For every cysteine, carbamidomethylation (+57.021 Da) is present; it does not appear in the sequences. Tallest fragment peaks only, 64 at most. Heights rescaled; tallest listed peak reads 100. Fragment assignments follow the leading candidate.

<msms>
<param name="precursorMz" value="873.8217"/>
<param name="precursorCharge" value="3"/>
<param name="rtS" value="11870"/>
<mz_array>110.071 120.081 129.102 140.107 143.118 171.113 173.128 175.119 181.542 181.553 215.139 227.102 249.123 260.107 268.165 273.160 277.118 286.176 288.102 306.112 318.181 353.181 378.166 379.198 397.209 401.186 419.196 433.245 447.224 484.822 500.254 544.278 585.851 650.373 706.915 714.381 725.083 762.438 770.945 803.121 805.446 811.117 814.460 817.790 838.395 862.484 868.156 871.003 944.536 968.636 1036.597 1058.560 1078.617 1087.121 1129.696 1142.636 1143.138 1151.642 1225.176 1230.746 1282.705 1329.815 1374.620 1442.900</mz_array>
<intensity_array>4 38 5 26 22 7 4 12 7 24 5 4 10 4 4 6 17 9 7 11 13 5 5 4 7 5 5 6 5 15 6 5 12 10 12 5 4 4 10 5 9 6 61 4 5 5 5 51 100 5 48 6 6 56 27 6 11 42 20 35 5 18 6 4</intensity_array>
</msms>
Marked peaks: [(175.119, "y1 +R"), (968.636, "y8"), (484.822, "y8++"), (585.851, "y10++ +SD"), (650.373, "y11++ +E"), (706.915, "y12++ +I"), (770.945, "y13++ +Q"), (814.460, "y14++ +S"), (871.003, "y15++ +L"), (944.536, "y16++ +F"), (1036.597, "y17++ +K(prop)"), (1087.121, "y18++ +T"), (1151.642, "y19++ +E"), (1225.176, "y20++ +F"), (171.113, "b2 +GI"), (318.181, "b3 +F"), (447.224, "b4 +E"), (1282.705, "y11-NH3"), (762.438, "y13-NH3++"), (862.484, "y15-NH3++"), (1078.617, "y18-NH3++"), (1142.636, "y19-H2O++"), (1143.138, "y19-NH3++"), (714.381, "b6-H2O"), (143.118, "a2"), (249.123, "internal FE-CO"), (268.165, "internal TK(prop)-H2O"), (277.118, "internal FE"), (286.176, "internal TK(prop)"), (378.166, "internal FET"), (433.245, "internal TK(prop)F"), (120.081, "imm F")]
Peptide: GIFETK(prop)FLSQIESDRLALLQVR
ID confidence: 0.90
Elemental formula: C119H195N31O35; Calculated monoisotopic mass: 2618.4432 Da; Precursor error: +0.0 ppm; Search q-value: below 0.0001; Neutral mass: 2618.443 Da

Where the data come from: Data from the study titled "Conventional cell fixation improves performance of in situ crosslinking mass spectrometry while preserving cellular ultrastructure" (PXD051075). Species in the dataset: Escherichia coli and Homo sapiens. The proteins underwent trypsin digestion. Peptides were fragmented with HCD and the spectra were recorded on Orbitrap Eclipse.